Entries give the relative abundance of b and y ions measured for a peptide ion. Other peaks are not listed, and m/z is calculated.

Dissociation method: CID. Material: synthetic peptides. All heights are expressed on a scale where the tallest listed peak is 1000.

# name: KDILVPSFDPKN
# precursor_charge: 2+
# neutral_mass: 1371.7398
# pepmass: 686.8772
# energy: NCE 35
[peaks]
Peak: 244.13, Intensity: 40 <b2>
Peak: 261.16, Intensity: 10 <y2>
Peak: 354.17, Intensity: 10 <y6++>
Peak: 357.21, Intensity: 50 <b3>
Peak: 358.21, Intensity: 480 <y3>
Peak: 452.23, Intensity: 20 <y8++>
Peak: 470.30, Intensity: 50 <b4>
Peak: 473.24, Intensity: 10 <y4>
Peak: 556.80, Intensity: 20 <b10++>
Peak: 569.37, Intensity: 680 <b5>
Peak: 620.30, Intensity: 60 <y5>
Peak: 622.83, Intensity: 20 <y11++>
Peak: 666.42, Intensity: 20 <b6>
Peak: 707.34, Intensity: 10 <y6>
Peak: 804.39, Intensity: 770 <y7>
Peak: 900.52, Intensity: 30 <b8>
Peak: 903.46, Intensity: 100 <y8>
Peak: 1015.55, Intensity: 1000 <b9>
Peak: 1016.54, Intensity: 440 <y9>
Peak: 1129.63, Intensity: 30 <y10>
Peak: 1244.65, Intensity: 70 <y11>
END

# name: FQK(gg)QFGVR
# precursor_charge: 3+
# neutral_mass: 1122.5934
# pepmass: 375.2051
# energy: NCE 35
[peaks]
Peak: 166.11, Intensity: 30 <y3++>
Peak: 175.12, Intensity: 80 <y1>
Peak: 239.64, Intensity: 220 <y4++>
Peak: 259.64, Intensity: 160 <b3++>
Peak: 274.19, Intensity: 110 <y2>
Peak: 276.13, Intensity: 170 <b2>
Peak: 303.67, Intensity: 60 <y5++>
Peak: 323.67, Intensity: 460 <b4++>
Peak: 331.21, Intensity: 1000 <y3>
Peak: 397.20, Intensity: 360 <b5++>
Peak: 424.74, Intensity: 120 <y6++>
Peak: 425.71, Intensity: 90 <b6++>
Peak: 475.25, Intensity: 40 <b7++>
Peak: 478.28, Intensity: 910 <y4>
Peak: 488.77, Intensity: 100 <y7++>
Peak: 518.27, Intensity: 90 <b3>
Peak: 606.34, Intensity: 20 <y5>
Peak: 646.33, Intensity: 100 <b4>
END

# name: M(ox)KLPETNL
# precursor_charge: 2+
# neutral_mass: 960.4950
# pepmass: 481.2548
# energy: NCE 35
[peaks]
Peak: 246.14, Intensity: 179 <y2>
Peak: 276.14, Intensity: 436 <b2>
Peak: 347.19, Intensity: 231 <y3>
Peak: 358.69, Intensity: 51 <b6++>
Peak: 389.22, Intensity: 897 <b3>
Peak: 407.74, Intensity: 385 <y7++>
Peak: 415.71, Intensity: 1000 <b7++>
Peak: 573.29, Intensity: 923 <y5>
Peak: 615.32, Intensity: 282 <b5>
Peak: 686.37, Intensity: 461 <y6>
Peak: 716.36, Intensity: 436 <b6>
Peak: 814.47, Intensity: 77 <y7>
Peak: 830.41, Intensity: 231 <b7>
END

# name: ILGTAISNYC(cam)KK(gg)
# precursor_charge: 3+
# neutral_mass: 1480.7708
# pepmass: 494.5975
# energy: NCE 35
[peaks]
Peak: 227.18, Intensity: 100 <b2>
Peak: 261.16, Intensity: 20 <y1>
Peak: 356.68, Intensity: 20 <y4++>
Peak: 389.25, Intensity: 10 <y2>
Peak: 413.70, Intensity: 30 <y5++>
Peak: 456.28, Intensity: 50 <b5>
Peak: 457.21, Intensity: 70 <y6++>
Peak: 513.76, Intensity: 30 <y7++>
Peak: 549.28, Intensity: 90 <y3>
Peak: 569.37, Intensity: 10 <b6>
Peak: 599.80, Intensity: 20 <y9++>
Peak: 628.31, Intensity: 1000 <y10++>
Peak: 656.40, Intensity: 50 <b7>
Peak: 684.85, Intensity: 110 <y11++>
Peak: 712.34, Intensity: 20 <y4>
Peak: 770.44, Intensity: 20 <b8>
Peak: 913.42, Intensity: 20 <y6>
END